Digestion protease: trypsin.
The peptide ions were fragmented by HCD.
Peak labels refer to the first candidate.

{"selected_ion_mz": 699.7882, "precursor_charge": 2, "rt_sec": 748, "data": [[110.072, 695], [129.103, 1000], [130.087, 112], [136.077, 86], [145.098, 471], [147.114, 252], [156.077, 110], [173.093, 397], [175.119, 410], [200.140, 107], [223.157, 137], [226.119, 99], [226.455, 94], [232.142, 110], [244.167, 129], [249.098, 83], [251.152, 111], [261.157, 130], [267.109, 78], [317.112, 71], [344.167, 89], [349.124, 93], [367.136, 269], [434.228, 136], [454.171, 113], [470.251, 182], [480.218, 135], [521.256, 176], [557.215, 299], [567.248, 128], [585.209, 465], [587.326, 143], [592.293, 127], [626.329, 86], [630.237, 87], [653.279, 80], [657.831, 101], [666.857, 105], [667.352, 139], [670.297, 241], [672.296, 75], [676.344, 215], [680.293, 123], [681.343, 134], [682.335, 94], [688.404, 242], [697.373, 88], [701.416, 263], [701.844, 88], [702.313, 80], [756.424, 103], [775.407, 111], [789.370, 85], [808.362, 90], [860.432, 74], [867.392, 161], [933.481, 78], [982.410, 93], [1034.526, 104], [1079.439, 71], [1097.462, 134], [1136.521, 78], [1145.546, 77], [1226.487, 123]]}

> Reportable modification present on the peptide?
No, there is none to report.

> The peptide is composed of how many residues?
The peptide has 14 residues.

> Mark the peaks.
129.103 is y1-H2O, 130.087 is y1-NH3, 145.098 is a2, 147.114 is y1, 173.093 is b2, 434.228 is y4, 521.256 is y5, 592.293 is y6, 867.392 is y9, 982.410 is y10, 1079.439 is y11-H2O, 1097.462 is y11, 1226.487 is y12

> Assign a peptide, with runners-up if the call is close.
TAEDDGSMASGTEK (prob. 99%)

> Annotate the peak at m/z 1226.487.
It is y12 at m/z 1226.487: the last 12 residues (EDDGSMASGTEK), charge 1+.

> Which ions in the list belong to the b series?
b2.

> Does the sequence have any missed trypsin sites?
No site was missed.

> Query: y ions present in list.
y1, y4, y5, y6, y9, y10, y11 and y12.